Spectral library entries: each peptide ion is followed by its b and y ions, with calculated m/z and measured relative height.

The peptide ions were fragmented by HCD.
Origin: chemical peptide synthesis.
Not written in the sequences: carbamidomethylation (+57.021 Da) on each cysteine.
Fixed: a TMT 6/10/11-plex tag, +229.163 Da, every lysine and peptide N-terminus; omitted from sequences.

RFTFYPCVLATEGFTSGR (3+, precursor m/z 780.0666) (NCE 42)
175.119	30	y1
193.639	7	b1++
232.140	11	y2
317.697	11	b3++
319.172	15	y3
386.271	13	b1
391.232	19	b4++
420.220	14	y4
472.763	62	b5++
521.290	44	b6++
567.289	10	y5
601.305	100	b7++
624.310	78	y6
634.387	9	b3
650.839	29	b8++
707.381	12	b9++
781.456	33	b4
854.400	42	y8
925.437	56	y9
944.519	35	b5
1038.521	33	y10
1137.590	12	y11
1201.603	10	b7
1297.620	5	y12
1300.671	4	b8
1394.673	4	y13

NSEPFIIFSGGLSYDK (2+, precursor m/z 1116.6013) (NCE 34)
344.213	22	b1
376.276	83	y1
431.245	19	b2
491.303	15	y2
560.288	100	b3
654.366	13	y3
657.341	8	b4
741.398	20	y4
804.409	31	b5
836.961	2	y13++
854.482	6	y5
911.504	9	y6
917.493	39	b6
968.525	17	y7
1030.577	28	b7
1055.557	24	y8
1177.646	9	b8
1202.625	29	y9
1264.677	3	b9
1315.710	18	y10
1321.699	1	b10
1378.720	3	b11
1428.794	6	y11
1491.804	2	b12
1575.862	1	y12
1578.837	1	b13
1672.915	11	y13

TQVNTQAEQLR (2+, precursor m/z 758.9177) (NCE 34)
175.119	100	y1
331.218	100	b1
416.262	100	y3
459.276	100	b2
558.345	67	b3
672.388	67	b4
773.435	33	b5
901.494	67	b6
959.490	100	y8
972.531	33	b7
1058.559	67	y9
1101.574	67	b8
1186.617	67	y10
1229.632	33	b9
1342.716	33	b10

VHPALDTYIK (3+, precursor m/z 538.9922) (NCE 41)
233.652	9	b2++
282.179	16	b3++
317.697	22	b4++
329.239	30	b1
374.239	3	b5++
376.276	43	y1
431.753	11	b6++
466.298	100	b2
489.360	32	y2
563.350	2	b3
634.387	6	b4
652.423	12	y3
747.471	1	b5
753.471	8	y4
862.498	3	b6
868.498	7	y5
963.546	1	b7
981.582	3	y6

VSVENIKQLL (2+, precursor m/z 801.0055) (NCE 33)
245.186	2	y2
329.239	45	b1
416.271	15	b2
515.339	11	b3
614.887	40	b7++
644.382	16	b4
678.916	86	b8++
730.502	19	y4
735.458	100	b9++
758.425	13	b5
843.586	5	y5
871.509	12	b6
957.629	12	y6
1086.672	12	y7
1185.740	6	y8
1228.767	3	b7
1272.772	27	y9

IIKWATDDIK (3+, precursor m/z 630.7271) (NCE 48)
343.254	100	b1
376.276	78	y1
407.302	26	b3++
456.338	35	b2
489.360	63	y2
500.341	10	b4++
535.860	4	b5++
586.384	4	b6++
604.387	21	y3
643.897	7	b7++
701.411	13	b8++
717.922	2	y8++
719.414	7	y4
774.464	1	y9++
813.596	6	b3
820.461	8	y5
891.498	8	y6
999.676	1	b4
1077.578	5	y7

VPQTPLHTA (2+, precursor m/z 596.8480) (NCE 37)
191.103	9	y2
328.162	41	y3
329.239	100	b1
426.291	2	b2
441.246	1	y4
501.800	20	b7++
538.298	13	y5
552.324	12	b8++
554.350	21	b3
639.346	2	y6
655.398	51	b4
752.450	2	b5
864.457	6	y8
865.534	56	b6

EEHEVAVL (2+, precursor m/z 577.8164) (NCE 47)
132.102	2	y1
231.170	4	y2
359.213	19	b1
377.682	75	b4++
427.216	7	b5++
462.735	1	b6++
488.255	100	b2
625.314	56	b3
754.357	19	b4
853.425	2	b5

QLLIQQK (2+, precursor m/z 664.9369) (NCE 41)
358.229	99	b1
376.276	44	y1
471.313	100	b2
504.334	47	y2
584.397	89	b3
632.393	53	y3
697.481	49	b4
745.477	48	y4
825.540	25	b5
858.561	12	y5
971.645	30	y6

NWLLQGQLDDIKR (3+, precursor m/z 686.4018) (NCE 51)
175.119	48	y1
266.692	1	y2++
323.234	8	y3++
344.213	100	b1
380.748	4	y4++
530.292	68	b2
532.377	3	y2
587.343	2	y8++
643.377	38	b3
645.461	11	y3
756.461	10	b4
760.488	7	y4
875.515	1	y5
884.519	3	b5
941.541	2	b6
988.599	1	y6
1173.679	2	y8

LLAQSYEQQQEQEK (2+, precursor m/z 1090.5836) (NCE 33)
343.254	100	b1
376.276	72	y1
456.338	63	b2
505.318	25	y2
527.375	52	b3
633.377	37	y3
655.434	47	b4
742.466	24	b5
762.419	19	y4
890.478	22	y5
905.529	16	b6
1018.537	19	y6
1034.572	35	b7
1146.595	15	y7
1162.631	15	b8
1275.638	14	y8
1290.689	10	b9
1418.748	8	b10
1438.701	16	y9
1525.733	22	y10
1547.790	12	b11
1653.792	9	y11
1724.829	10	y12

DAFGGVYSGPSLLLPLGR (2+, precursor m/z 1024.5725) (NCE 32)
175.119	18	y1
232.140	10	y2
345.197	69	b1
416.234	56	b2
442.277	100	y4
555.361	25	y5
563.303	54	b3
620.324	26	b4
668.445	13	y6
677.346	31	b5
776.414	52	b6
781.529	5	y7
868.561	1	y8
939.477	29	b7
965.614	15	y9
1022.636	24	y10
1026.509	22	b8
1083.531	13	b9
1109.668	21	y11
1267.616	4	b11
1272.731	25	y12
1371.799	3	y13
1380.700	6	b12
1428.821	6	y14
1485.842	18	y15
1493.784	10	b13
1606.868	10	b14
1632.911	7	y16
1703.948	6	y17

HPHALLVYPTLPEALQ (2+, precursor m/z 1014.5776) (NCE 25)
147.076	8	y1
260.160	8	y2
331.198	4	y3
367.229	11	b1
557.293	100	y5
580.843	25	b8++
601.341	4	b3
629.369	4	b9++
670.377	11	y6
672.378	4	b4
679.893	19	b10++
736.435	36	b11++
784.961	2	b12++
785.462	11	b5
849.482	26	b13++
868.477	32	y8
885.001	54	b14++
898.546	14	b6
941.543	34	b15++
997.614	49	b7
1031.541	20	y9
1160.678	62	b8
1358.778	6	b10
1427.814	3	y13
1471.862	41	b11
1697.958	2	b13
1768.995	2	b14

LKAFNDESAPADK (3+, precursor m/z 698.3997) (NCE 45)
330.200	9	y4++
343.254	22	b1
350.760	18	b2++
376.276	93	y1
386.278	15	b3++
459.812	10	b4++
491.303	34	y2
516.834	16	b5++
562.340	41	y3
574.347	100	b6++
638.869	30	b7++
659.393	73	y4
682.385	12	b8++
700.512	16	b2
717.903	2	b9++
730.430	12	y5
771.549	8	b3
817.462	8	y6
946.504	5	y7
1032.661	5	b5
1061.531	2	y8
1147.688	16	b6
1175.574	1	y9
1276.730	5	b7
1322.643	1	y10
1363.762	4	b8